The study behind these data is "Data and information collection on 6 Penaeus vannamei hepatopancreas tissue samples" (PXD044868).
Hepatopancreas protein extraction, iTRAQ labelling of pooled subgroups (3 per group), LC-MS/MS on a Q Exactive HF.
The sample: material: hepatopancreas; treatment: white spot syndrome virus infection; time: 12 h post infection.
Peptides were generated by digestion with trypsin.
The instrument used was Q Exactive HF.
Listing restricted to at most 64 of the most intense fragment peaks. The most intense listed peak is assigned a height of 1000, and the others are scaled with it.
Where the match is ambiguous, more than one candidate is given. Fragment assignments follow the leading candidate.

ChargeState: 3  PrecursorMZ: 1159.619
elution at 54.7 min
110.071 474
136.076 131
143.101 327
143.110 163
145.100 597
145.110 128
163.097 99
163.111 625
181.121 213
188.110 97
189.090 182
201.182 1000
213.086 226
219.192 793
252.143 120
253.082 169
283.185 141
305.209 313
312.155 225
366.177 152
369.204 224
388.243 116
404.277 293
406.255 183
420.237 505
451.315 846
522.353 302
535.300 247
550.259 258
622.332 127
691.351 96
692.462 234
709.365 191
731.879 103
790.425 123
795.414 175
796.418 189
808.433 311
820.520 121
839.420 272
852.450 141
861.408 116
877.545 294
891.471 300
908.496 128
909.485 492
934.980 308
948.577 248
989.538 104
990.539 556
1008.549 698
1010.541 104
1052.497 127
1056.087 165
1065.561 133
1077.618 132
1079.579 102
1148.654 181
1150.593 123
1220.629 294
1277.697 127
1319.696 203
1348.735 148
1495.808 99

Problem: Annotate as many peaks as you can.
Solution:
451.315 y1+ +K[iTRAQ8plex]
522.353 y2+ +A
692.462 y4+ +GL
820.520 y6+ +GA
877.545 y7+ +G
948.577 y8+ +A
1077.618 y9+ +E
1148.654 y10+ +A
1277.697 y11+ +E
1348.735 y12+ +A
1495.808 y13+ +F
1079.579 y19++
406.255 b1+ +[iTRAQ8plex]-T
535.300 b2+ +E
622.332 b3+ +S
709.365 b4+ +S
808.433 b5+ +V
909.485 b6+ +T
1008.549 b7+ +V
1220.629 b9+ +PD
1319.696 b10+ +V
934.980 b15++
691.351 b4-H2O+
790.425 b5-H2O+
891.471 b6-H2O+
990.539 b7-H2O+
213.086 int PD
312.155 int VPD
366.177 int IHD
550.259 int PSIHD
110.071 imm. H

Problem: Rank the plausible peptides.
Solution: [iTRAQ8plex]-TESSVTVPDVPSIHDLFAEAEAGGAGLAK[iTRAQ8plex]
Confidence: very high
Could also be: none found